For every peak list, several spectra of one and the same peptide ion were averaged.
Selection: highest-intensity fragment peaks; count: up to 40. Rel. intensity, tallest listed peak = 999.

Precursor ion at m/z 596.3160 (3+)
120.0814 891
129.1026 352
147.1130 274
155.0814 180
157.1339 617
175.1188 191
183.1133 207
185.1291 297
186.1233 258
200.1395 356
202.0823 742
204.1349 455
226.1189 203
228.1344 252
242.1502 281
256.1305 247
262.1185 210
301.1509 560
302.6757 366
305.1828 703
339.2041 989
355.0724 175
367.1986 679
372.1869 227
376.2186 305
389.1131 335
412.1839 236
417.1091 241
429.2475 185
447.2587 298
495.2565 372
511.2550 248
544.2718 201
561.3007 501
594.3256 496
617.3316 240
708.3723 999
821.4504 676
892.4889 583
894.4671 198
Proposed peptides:
- E[Glu->pyro-Glu]AAIQVSN[Deamidated]VAIFNAATGK | confident
PTMs: cyclisation to pyroglutamate on E1 and deamidation on N8
Molecular formula: C79H127N21O26
Bonds covered: 12 of 17
Protein's organism: Escherichia coli
Assigned peaks:
120.0814 891 imm. F
129.1026 352 y1-H2O
147.1130 274 y1
155.0814 180 a2
157.1339 617 int(AI-CO)
175.1188 191 ?
183.1133 207 ?
185.1291 297 int(AI)
186.1233 258 y2-H2O
200.1395 356 int(QV-CO)
202.0823 742 ?
204.1349 455 y2
226.1189 203 a3
228.1344 252 int(QV)
242.1502 281 int(IQ)
256.1305 247 ?
262.1185 210 int(FN)
301.1509 560 int(AATG)
302.6757 366 ?
305.1828 703 y3
339.2041 989 a4
355.0724 175 ?
367.1986 679 b4
372.1869 227 ?
376.2186 305 y4
389.1131 335 ?
412.1839 236 ?
417.1091 241 ?
429.2475 185 y5-H2O
447.2587 298 y5
495.2565 372 b5
511.2550 248 ?
544.2718 201 y6-NH3
561.3007 501 y6
594.3256 496 b6
617.3316 240 ?
708.3723 999 y7
821.4504 676 y8
892.4889 583 y9
894.4671 198 ?

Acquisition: Taxon: Escherichia coli. Frag. method: HCD.